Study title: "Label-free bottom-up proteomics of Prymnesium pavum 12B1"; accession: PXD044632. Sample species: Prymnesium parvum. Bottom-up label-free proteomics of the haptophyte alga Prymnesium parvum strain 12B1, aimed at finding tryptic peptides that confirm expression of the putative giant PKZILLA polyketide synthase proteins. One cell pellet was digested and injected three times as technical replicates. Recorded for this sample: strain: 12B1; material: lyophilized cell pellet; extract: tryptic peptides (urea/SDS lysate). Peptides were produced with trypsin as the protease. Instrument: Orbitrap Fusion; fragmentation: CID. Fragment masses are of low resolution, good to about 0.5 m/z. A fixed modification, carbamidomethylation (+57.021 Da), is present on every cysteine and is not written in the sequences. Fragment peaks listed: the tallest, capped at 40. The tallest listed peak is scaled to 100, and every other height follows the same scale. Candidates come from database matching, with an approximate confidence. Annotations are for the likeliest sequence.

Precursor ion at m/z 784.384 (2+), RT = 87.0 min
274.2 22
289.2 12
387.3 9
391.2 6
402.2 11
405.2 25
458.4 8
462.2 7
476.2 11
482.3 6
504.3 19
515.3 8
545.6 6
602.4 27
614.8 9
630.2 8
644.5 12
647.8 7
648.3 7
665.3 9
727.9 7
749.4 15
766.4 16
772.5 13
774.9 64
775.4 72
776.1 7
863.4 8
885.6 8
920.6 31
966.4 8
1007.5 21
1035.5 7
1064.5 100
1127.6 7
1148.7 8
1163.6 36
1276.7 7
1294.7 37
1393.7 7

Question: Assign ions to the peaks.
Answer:
  387.3 y3
  458.4 y4
  602.4 y6
  749.4 y7
  863.4 y8
  920.6 y9
  1007.5 y10
  1064.5 y11
  1163.6 y12
  1294.7 y13
  647.8 y13^2
  727.9 y14^2
  405.2 b3
  504.3 b4
  648.3 b6
  966.4 b9
  1393.7 b14
  630.2 b6-H2O
  476.2 a4
  274.2 b2 or y2
  775.4 prec-H2O^2

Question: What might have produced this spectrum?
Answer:
1. ICMVGSGNFGSALVR (prob. 0.99)

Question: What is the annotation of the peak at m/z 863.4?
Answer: m/z 863.4 corresponds to y8, i.e. the last 8 residues (NFGSALVR), charge 1+.

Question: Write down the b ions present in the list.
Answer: b3, b4, b6, b9 and b14.

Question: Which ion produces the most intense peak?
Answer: The signal at m/z 1064.5 corresponds to y11, namely the last 11 residues (GSGNFGSALVR), charge 1+.

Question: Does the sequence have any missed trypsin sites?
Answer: No missed sites.